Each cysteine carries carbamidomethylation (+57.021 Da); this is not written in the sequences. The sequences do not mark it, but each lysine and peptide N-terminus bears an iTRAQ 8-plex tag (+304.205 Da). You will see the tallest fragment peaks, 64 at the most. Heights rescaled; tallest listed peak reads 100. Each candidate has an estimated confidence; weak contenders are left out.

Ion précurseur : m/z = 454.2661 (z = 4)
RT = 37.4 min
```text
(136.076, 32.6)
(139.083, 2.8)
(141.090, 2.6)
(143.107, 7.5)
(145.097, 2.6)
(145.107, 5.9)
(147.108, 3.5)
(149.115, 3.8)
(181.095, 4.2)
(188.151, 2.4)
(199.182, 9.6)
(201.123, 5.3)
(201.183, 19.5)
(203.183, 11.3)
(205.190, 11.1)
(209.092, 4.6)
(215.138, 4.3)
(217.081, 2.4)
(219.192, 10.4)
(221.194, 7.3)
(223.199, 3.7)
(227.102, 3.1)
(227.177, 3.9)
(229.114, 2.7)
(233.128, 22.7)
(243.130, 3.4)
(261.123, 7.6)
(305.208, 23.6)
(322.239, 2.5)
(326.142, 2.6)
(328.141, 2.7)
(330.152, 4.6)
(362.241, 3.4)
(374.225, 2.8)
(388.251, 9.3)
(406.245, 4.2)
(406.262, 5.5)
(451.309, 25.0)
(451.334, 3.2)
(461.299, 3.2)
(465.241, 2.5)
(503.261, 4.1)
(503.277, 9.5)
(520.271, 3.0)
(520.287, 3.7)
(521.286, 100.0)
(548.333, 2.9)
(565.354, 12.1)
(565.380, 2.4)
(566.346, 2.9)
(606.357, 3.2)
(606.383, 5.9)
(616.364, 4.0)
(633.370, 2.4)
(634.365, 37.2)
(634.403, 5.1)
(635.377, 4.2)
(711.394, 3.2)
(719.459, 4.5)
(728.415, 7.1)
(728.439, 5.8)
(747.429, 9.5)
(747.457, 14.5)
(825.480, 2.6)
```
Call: TDLLLEPYNK
Match probability: 99%
PTMs: only the fixed ones
Formula: C69[13C]14H136N18[15N]2O24
Calculated monoisotopic mass: 1813.0447 Da
Precursor mass error: -5.2 ppm
Intensity explained: 54%
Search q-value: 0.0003
Protein: Myosin-9 (MYH9, A0ABI7YXZ1)
Protein positions: 290-299
Species: Felis catus
Neutral mass: 1813.035 Da
Interpreted peaks:
  136.076 immonium Y
  199.182 int(LL-CO)
  209.092 int(EP-H2O)
  227.102 int(EP)
  227.177 int(LL)
  233.128 int(PY-CO)
  261.123 int(PY)
  406.262 b1
  503.277 b2-H2O
  521.286 b2
  548.333 y2-NH3
  565.354 y2
  606.383 a3
  616.364 b3-H2O
  634.365 b3
  711.394 y3-NH3
  719.459 a4
  728.415 y3
  747.457 b4
  825.480 y4

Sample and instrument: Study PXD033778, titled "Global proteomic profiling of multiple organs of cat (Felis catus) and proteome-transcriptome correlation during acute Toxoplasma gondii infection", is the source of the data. The sample is from Felis catus. Recorded for this sample: time: 7 days post-infection. Digestion enzyme: trypsin. These spectra were measured on TripleTOF 5600.